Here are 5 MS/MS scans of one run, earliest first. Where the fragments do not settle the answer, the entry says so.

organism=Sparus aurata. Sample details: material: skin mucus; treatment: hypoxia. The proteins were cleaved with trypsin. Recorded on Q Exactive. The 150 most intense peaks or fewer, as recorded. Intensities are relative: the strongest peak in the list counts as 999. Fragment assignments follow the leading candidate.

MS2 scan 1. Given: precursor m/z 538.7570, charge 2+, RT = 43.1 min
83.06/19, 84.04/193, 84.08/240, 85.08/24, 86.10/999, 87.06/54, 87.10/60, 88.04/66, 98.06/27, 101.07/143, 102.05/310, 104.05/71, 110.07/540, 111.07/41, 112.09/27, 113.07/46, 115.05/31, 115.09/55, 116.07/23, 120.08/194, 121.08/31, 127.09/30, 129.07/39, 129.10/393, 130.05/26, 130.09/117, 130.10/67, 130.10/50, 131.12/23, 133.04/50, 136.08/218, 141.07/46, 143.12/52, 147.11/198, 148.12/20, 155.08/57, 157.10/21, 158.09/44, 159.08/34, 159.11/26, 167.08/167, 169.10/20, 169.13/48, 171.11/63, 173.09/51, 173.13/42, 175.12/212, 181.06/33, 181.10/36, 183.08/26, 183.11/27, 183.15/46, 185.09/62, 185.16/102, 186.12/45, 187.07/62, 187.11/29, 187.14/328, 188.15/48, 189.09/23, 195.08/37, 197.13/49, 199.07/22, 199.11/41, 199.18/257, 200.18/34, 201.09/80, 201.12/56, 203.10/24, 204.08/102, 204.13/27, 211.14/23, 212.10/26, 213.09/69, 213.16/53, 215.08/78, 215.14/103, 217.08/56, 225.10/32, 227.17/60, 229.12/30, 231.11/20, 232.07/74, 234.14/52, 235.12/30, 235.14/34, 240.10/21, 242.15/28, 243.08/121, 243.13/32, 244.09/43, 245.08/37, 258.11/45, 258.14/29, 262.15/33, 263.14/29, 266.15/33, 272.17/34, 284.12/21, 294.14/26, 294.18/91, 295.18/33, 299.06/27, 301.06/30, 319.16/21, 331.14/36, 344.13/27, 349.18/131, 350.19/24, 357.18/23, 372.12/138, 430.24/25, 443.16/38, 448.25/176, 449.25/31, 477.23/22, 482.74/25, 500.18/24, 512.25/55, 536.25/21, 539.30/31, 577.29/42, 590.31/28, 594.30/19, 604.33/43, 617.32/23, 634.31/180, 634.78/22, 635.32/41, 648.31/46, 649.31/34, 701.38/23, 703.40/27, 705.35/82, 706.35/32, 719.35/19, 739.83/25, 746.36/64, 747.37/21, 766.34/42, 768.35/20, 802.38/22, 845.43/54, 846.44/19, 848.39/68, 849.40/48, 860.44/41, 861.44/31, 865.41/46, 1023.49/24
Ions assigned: nothing assigned
Proposed sequence: no reliable match

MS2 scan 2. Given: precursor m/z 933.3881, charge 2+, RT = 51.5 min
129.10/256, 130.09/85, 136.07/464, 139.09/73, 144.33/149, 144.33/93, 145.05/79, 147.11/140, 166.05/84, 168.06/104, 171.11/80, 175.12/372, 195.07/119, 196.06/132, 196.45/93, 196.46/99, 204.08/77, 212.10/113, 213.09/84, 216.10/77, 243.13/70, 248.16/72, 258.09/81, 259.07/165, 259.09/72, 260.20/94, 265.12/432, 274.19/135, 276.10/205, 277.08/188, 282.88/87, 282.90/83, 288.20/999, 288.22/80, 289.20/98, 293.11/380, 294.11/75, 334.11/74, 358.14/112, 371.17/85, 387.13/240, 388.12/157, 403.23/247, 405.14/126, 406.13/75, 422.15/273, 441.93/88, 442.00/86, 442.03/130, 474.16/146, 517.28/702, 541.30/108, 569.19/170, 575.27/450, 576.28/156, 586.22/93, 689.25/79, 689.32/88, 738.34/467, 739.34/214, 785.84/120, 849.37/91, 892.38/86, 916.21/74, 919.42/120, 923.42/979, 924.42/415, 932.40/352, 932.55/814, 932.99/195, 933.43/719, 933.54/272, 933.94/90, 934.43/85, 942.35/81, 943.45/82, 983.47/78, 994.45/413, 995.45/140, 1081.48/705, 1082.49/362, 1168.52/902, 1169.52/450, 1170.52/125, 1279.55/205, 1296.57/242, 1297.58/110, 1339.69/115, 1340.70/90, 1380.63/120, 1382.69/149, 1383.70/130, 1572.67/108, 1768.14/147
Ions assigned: nothing assigned
Proposed sequence: unidentified

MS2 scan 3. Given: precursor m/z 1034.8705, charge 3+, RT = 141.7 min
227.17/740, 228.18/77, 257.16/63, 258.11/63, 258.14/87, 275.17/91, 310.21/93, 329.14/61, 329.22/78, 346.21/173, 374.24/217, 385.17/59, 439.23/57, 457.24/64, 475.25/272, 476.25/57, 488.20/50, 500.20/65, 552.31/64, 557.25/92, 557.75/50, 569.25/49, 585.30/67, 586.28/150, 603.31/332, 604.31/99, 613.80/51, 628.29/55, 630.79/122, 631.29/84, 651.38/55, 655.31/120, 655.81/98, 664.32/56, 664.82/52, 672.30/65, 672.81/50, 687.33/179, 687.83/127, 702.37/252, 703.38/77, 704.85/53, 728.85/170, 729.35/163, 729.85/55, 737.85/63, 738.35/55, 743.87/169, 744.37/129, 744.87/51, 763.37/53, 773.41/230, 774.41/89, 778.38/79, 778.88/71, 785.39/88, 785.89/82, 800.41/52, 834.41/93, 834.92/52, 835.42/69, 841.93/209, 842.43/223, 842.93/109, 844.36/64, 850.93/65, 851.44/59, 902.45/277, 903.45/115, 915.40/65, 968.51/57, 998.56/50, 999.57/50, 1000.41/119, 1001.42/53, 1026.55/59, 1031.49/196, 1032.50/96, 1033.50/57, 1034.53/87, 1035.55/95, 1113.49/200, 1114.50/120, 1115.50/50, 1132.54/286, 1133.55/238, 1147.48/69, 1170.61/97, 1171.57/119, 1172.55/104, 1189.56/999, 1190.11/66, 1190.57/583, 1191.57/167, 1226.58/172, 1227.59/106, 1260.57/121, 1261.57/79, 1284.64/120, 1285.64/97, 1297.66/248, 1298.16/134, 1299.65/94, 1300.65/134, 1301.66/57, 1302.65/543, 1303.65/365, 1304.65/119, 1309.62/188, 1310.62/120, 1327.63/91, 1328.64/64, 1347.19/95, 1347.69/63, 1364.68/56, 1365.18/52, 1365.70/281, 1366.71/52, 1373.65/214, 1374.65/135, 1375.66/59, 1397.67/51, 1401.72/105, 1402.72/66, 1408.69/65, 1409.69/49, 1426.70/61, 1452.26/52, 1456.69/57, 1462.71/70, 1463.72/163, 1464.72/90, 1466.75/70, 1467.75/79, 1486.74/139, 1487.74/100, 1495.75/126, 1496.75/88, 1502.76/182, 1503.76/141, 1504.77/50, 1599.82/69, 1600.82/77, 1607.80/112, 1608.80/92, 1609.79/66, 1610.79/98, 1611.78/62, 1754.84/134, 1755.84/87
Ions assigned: nothing assigned
Proposed sequence: no reliable match

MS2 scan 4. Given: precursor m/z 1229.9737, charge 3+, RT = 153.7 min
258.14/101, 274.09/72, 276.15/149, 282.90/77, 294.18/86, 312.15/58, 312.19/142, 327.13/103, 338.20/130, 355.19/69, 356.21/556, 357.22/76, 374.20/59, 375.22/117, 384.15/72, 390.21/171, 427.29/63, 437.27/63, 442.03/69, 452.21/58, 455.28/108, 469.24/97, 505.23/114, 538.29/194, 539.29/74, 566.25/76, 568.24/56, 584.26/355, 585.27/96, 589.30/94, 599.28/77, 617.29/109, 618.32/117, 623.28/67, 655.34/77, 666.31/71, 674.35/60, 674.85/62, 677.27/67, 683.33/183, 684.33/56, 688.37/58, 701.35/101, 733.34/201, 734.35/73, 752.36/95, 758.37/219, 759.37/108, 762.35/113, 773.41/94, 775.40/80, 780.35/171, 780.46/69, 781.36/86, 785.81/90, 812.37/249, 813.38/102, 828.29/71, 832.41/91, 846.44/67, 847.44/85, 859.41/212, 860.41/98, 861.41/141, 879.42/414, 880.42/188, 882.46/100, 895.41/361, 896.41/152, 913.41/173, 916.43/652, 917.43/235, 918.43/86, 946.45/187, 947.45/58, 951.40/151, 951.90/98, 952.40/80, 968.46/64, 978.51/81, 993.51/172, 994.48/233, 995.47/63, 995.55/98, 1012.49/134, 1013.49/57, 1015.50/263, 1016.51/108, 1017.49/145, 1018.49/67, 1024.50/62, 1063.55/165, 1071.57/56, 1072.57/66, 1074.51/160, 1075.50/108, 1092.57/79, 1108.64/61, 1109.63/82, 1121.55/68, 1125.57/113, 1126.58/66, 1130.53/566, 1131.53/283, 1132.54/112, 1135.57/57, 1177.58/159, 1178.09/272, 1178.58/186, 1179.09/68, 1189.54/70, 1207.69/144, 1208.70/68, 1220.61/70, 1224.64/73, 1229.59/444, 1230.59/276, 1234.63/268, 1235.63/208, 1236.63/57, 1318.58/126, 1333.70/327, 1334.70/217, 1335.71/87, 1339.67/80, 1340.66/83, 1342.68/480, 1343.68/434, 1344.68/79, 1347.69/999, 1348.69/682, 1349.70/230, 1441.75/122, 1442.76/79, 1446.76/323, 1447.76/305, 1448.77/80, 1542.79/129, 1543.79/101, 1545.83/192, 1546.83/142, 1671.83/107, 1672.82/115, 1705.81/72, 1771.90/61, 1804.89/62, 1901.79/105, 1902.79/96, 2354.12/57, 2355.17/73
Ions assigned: nothing assigned
Proposed sequence: unassigned
Part of the spectrum fits: TLPYLVSNVIELLDVDPNDQEEDGANVDLDSQR, charge 3, m/z 1229.26; its peaks: 312.19 b3, 390.21 y3, 505.23 y4, 946.45 y8, 1189.54 y11, 1318.58 y12

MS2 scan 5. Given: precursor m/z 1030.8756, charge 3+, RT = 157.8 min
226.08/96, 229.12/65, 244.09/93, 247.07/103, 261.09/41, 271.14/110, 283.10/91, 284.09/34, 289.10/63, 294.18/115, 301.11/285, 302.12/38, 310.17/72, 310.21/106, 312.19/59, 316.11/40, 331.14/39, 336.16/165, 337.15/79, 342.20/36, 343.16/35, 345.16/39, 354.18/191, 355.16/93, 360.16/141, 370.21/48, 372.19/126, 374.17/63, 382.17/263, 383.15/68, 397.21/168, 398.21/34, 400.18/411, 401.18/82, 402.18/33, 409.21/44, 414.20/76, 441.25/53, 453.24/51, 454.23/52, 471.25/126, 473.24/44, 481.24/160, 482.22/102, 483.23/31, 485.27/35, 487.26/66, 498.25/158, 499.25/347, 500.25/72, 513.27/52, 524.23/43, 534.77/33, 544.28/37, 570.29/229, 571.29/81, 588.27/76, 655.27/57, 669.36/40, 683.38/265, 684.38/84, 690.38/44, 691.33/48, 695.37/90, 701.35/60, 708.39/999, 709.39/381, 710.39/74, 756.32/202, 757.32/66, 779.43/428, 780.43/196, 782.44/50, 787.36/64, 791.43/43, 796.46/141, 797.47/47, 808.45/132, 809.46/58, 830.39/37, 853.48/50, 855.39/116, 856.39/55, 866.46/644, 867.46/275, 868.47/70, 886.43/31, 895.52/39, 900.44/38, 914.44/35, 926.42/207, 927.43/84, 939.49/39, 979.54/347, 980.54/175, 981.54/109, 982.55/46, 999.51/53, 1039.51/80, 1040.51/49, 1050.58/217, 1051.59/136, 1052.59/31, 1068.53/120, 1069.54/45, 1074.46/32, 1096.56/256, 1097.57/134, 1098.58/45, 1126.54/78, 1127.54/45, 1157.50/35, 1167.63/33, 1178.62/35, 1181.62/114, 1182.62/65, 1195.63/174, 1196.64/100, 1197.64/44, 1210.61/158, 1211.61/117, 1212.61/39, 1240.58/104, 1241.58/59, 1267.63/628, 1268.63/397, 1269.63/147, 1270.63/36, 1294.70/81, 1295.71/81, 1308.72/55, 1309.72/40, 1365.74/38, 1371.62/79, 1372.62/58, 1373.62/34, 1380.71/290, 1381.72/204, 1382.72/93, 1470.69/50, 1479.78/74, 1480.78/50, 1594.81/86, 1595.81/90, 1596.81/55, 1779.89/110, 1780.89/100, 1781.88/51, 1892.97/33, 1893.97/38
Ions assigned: nothing assigned
Proposed sequence: unknown